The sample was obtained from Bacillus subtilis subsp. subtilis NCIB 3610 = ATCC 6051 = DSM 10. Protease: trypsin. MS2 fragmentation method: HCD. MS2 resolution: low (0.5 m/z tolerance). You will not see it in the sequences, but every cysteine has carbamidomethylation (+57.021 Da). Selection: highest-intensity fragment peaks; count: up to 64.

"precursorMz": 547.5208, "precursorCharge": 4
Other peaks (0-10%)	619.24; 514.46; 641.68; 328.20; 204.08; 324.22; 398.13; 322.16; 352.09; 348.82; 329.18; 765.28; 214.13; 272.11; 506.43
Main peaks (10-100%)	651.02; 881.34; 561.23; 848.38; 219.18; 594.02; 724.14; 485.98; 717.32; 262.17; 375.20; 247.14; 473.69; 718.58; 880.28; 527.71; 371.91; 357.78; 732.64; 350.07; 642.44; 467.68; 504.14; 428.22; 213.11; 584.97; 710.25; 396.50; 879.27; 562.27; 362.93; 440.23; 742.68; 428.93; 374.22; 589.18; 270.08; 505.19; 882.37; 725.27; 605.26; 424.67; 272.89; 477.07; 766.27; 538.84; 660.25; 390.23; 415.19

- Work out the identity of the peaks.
  262.17 → y2+ +DK
375.20 → y3+ +L
561.23 → y4+ +W
724.14 → y5+ +Y
270.08 → b2+ +RL
504.14 → b4+ +PH
605.26 → b5+ +T
371.91 → b6++ +H
485.98 → b8++ +LD
594.02 → b10++ +TD
651.02 → b11++ +N
732.64 → b12++ +Y
562.27 → y4+ M+1
725.27 → y5+ M+1

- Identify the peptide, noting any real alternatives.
  RLPHTHLDTDNYYWLDK
Confidence: 0.99

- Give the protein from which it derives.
  Uncharacterized protein YqaC (yqaC, P45900), residues 25 to 41.

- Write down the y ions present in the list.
  y2, y3, y4 and y5.

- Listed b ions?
  b2, b4, b5, b6, b8, b10, b11 and b12.

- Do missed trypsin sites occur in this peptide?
  1 found, after R1.